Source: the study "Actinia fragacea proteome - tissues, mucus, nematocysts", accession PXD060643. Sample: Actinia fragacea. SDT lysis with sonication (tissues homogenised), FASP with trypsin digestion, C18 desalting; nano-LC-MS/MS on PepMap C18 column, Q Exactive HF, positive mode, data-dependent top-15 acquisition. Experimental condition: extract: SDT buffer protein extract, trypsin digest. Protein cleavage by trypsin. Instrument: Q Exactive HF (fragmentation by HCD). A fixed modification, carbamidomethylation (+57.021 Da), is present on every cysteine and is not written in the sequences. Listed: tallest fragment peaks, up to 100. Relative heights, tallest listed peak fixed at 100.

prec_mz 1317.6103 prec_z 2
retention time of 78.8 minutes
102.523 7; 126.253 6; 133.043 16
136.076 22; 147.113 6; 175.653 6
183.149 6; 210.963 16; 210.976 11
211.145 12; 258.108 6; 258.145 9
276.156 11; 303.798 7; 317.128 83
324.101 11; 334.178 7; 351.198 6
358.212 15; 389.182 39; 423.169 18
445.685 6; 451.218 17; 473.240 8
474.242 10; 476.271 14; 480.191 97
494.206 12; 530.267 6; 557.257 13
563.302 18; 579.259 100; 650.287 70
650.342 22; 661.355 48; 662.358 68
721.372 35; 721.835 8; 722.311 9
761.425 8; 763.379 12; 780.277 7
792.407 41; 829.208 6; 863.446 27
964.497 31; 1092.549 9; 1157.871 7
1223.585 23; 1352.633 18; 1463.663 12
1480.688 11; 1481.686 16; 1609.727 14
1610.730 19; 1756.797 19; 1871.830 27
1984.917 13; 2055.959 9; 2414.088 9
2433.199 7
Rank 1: [+43.0058]-LCYVALDFEQEMQTAAASSSLEK 0.90
Precursor mass error: +2.7 ppm
Matched intensity: 69%
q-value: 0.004
Protein match: Actin, cytoplasmic-like (LOC116301916, A0A6P8IJM9)
Position in protein: 217-239
Precursor neutral mass: 2633.206 Da
Annotation: y1 at 147.113 | y2 at 276.156 | y4 at 476.271 | y5 at 563.302 | y6 at 650.342 | y7 at 721.372 | y8 at 792.407 | y9 at 863.446 | y10 at 964.497 | y11 at 1092.549 | y12 at 1223.585 | y13 at 1352.633 | y14 at 1480.688 | y15 at 1609.727 | y16 at 1756.797 | y17 at 1871.830 | y19 at 2055.959 | b2 at 317.128 | b3 at 480.191 | b4 at 579.259 | b5 at 650.287 | b6 at 763.379 | y2-H2O at 258.145 | y14-NH3 at 1463.663 | int(EQ) at 258.108 | int(CY) at 324.101 | int(YVA) at 334.178 | int(CYV) at 423.169 | int(CYVA) at 494.206 | imm(C(cam)) at 133.043 | imm(Y) at 136.076 | y14 iso1 at 1481.686 | y15 iso1 at 1610.730